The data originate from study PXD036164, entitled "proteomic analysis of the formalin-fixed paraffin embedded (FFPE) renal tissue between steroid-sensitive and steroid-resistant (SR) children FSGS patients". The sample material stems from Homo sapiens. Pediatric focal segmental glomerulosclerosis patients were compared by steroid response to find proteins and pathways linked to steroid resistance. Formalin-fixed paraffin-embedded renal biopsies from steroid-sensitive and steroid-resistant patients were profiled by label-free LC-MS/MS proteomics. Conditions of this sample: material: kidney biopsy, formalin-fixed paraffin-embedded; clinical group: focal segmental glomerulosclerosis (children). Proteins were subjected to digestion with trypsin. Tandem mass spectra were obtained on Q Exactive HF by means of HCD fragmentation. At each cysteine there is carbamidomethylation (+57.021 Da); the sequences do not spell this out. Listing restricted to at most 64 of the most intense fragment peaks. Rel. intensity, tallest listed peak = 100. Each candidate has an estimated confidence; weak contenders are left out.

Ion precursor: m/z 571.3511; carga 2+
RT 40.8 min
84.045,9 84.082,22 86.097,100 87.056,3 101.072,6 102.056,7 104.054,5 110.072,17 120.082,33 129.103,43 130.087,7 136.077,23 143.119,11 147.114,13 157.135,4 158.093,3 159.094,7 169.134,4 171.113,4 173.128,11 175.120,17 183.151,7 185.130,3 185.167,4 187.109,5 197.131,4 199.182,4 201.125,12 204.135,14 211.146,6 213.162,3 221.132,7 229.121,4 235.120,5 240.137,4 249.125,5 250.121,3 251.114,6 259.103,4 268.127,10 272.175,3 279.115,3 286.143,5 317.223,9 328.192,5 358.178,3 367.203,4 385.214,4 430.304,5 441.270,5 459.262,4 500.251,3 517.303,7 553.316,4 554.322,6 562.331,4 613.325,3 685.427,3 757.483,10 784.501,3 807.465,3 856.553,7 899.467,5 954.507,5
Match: [+27.9949]-EKVDLVLLGK, likely, 75%; or EK[+27.9949]VDLVLLGK, long shot, 15%
The site of the modification is ambiguous.
Species: Homo sapiens; Precursor neutral mass: 1140.688 Da
Explained peaks for the leading candidate: imm E-H2O (84.05); imm K-NH3 (84.08); imm L/I (86.10); imm E (102.06); y1-H2O (129.10); y1-NH3 (130.09); y1 (147.11); y2-NH3 (187.11); y2 (204.14); b2-H2O (268.13); b2 (286.14); y3 (317.22); internal VDL (328.19); b3-H2O (367.20); b3 (385.21); y4 (430.30); precursor-H2O++ (562.33); b5 (613.33); y7 (757.48); b7-H2O (807.47); y8 (856.55)